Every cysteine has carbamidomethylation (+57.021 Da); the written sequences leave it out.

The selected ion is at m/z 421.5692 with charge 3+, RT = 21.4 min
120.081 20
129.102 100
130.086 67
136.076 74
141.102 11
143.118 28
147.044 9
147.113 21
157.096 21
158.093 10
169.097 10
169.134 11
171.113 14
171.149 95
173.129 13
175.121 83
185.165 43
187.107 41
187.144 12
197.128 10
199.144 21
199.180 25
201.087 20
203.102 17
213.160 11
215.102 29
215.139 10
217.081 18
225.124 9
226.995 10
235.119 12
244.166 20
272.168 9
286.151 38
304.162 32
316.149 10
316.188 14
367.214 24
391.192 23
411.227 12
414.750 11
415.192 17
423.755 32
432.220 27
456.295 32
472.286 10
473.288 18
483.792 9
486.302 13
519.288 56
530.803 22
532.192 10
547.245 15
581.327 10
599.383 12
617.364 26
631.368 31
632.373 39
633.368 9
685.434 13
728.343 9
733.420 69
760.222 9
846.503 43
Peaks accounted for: 175.121 [y1], 391.192 [y3], 519.288 [y4], 632.373 [y5], 733.420 [y6], 367.214 [y6++], 846.503 [y7], 423.755 [y7++], 473.288 [y8++], 530.803 [y9++], 581.327 [y10++], 203.102 [b2], 158.093 [y1-NH3], 414.750 [y7-H2O++], 316.149 [internal TDV]
Best hit: TTDVLTIKTDR
How sure: 0.99
Mods: none
Chemical formula: C53H95N15O20
Calculated monoisotopic mass: 1261.6878 Da
Precursor error: -1.6 ppm
Matched intensity: 29%
Bond coverage: 9 of 10
Protein's organism: Homo sapiens
Order not fixed by the main ion series: T9-D10

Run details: The sample material stems from Homo sapiens. Protease used: trypsin. Setup: Orbitrap Exploris 480, HCD.